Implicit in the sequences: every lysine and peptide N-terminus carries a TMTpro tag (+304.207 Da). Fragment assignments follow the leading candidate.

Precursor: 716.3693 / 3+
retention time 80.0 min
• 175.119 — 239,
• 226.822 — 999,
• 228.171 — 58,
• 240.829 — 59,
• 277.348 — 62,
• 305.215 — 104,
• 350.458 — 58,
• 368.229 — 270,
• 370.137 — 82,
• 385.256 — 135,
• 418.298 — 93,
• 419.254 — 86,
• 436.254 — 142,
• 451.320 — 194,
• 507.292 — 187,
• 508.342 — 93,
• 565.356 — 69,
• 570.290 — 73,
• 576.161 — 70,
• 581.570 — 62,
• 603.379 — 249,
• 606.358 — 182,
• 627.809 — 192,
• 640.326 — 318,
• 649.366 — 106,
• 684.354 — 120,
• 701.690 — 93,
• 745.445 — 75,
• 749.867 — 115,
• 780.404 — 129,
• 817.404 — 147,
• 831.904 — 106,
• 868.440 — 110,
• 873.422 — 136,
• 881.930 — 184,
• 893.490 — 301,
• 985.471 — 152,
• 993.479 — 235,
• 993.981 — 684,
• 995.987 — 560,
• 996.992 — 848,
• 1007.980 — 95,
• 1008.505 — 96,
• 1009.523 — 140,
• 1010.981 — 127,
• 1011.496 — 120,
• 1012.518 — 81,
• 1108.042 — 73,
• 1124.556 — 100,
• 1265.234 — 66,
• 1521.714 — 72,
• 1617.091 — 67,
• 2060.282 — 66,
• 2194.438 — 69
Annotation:
175.119 y1
385.256 y3
649.366 y5
780.404 y6
893.490 y7
1008.505 y8
640.326 y10^2
436.254 b1
507.292 b2
606.358 b3
570.290 b7^2
627.809 b8^2
684.354 b9^2
749.867 b10^2
881.930 b12^2
368.229 y3-NH3
873.422 b12-NH3^2
305.215 intact tag
Proposed sequence: MAVFDRDDIMYTPLR (prob. 0.99)
Mods: only the fixed ones
Monoisotopic mass: 2146.0876 Da
Intensity explained: 32%
Backbone bonds with an ion: 10 of 14
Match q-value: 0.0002
Precursor neutral mass: 2146.086 Da

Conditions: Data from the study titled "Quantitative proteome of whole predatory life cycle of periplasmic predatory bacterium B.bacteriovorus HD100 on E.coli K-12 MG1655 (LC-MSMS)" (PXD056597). The biological material was derived from Bdellovibrio bacteriovorus HD100. Recorded for this sample: strain: HD100 and K-12 MG1655; material: cell pellet; genotype: wild type; medium: Ca/HEPES buffer. The protease here was trypsin. What were the spectra measured on? Orbitrap Fusion Lumos.